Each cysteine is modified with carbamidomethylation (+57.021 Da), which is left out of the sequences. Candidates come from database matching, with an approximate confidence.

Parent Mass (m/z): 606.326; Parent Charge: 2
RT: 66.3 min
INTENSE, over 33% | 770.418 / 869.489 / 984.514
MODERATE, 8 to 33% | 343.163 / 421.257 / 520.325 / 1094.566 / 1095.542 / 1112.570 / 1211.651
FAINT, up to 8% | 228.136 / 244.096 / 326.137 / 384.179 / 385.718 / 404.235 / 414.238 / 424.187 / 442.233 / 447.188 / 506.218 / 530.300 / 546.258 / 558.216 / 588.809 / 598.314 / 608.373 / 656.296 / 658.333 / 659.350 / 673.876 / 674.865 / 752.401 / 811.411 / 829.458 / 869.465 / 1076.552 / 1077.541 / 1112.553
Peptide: VQDVYSVFVR
Probability correct: 99%
Modified residues: none | Elemental formula: C56H86N14O16 | Share of listed intensity explained: 88%
Interpreted peaks: 421.257 y3 | 520.325 y4 | 770.418 y6 | 385.718 y6^2+ | 869.489 y7 | 984.514 y8 | 1112.570 y9 | 228.136 b2 | 343.163 b3 | 442.233 b4 | 404.235 y3-NH3 | 752.401 y6-H2O | 1094.566 y9-H2O | 1095.542 y9-NH3 | 326.137 b3-NH3 | 414.238 a4 | 1211.651 precursor

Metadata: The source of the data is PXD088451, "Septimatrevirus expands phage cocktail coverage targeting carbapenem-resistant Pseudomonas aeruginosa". Peptides were generated by digestion with trypsin. The instrument in this experiment was timsTOF HT.